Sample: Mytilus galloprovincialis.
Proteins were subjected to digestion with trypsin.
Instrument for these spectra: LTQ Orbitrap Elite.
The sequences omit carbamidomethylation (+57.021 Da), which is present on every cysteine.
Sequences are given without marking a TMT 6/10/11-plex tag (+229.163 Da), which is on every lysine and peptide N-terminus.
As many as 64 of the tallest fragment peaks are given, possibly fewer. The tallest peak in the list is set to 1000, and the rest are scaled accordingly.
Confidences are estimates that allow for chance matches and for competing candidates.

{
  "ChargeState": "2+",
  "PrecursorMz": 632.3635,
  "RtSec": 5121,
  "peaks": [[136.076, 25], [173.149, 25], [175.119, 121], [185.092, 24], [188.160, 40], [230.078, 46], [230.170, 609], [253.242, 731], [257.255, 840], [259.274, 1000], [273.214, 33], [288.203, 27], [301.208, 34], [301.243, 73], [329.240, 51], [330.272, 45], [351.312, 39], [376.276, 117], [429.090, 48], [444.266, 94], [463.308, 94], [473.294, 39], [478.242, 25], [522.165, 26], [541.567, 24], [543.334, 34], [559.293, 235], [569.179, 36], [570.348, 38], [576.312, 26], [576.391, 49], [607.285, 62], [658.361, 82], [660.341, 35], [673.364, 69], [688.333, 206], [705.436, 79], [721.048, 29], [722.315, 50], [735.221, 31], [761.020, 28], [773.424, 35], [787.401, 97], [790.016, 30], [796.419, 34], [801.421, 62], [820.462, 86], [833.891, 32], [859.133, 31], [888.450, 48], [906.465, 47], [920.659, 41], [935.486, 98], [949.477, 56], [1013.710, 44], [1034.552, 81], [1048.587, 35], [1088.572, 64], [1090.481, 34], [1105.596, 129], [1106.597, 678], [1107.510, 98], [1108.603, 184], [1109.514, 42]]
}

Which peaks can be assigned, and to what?
mz,ion
376.28,y(1)+
463.31,y(2)+
576.39,y(3)+
705.44,y(4)+
820.46,y(5)+
935.49,y(6)+
329.24,b(1)+
444.27,b(2)+
559.29,b(3)+
688.33,b(4)+
801.42,b(5)+
888.45,b(6)+
301.24,a(1)+
660.34,a(4)+
773.42,a(5)+
230.17,intact tag

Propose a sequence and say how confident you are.
VDDEISK
Confidence in the match: 99%
Another precursor seems to contribute: ALEDEMTAR (2+), giving y(1)+ 175.12, y(4)+ 478.24, b(3)+ 543.33, y(5)+ 607.29, b(4)+ 658.36, y(6)+ 722.32, b(5)+ 787.40